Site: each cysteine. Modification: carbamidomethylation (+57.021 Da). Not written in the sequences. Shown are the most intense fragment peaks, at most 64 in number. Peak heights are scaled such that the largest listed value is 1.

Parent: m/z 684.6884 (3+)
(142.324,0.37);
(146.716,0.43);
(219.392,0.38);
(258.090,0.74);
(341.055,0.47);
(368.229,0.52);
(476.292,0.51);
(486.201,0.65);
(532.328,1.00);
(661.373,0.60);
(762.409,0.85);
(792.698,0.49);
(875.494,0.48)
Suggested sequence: KYIAPCLDSELTEFPLR 0.90
Calculated monoisotopic mass: 2051.0398 Da
Share of listed intensity explained: 71%
Bond coverage: 5 of 16
From protein: SPARC (Sparc, P16975)
Position in protein: 148-164
Order not shown by the fragments: K1-A4, P5-E10, F14-R17
Peak identities:
(142.324,0.37) <?>;
(146.716,0.43) <?>;
(219.392,0.38) <?>;
(258.090,0.74) <int(PC)>;
(341.055,0.47) <?>;
(368.229,0.52) <y3-NH3>;
(476.292,0.51) <b4>;
(486.201,0.65) <int(PCLD)>;
(532.328,1.00) <y4>;
(661.373,0.60) <y5>;
(762.409,0.85) <y6>;
(792.698,0.49) <?>;
(875.494,0.48) <y7>

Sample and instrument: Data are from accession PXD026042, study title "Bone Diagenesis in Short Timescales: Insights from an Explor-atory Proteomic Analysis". Species sampled: Rattus rattus. Recorded for this sample: material: limb bone; extract: acid-insoluble guanidine hydrochloride extract. Digestion protease: trypsin. Source instrument: Q Exactive HF.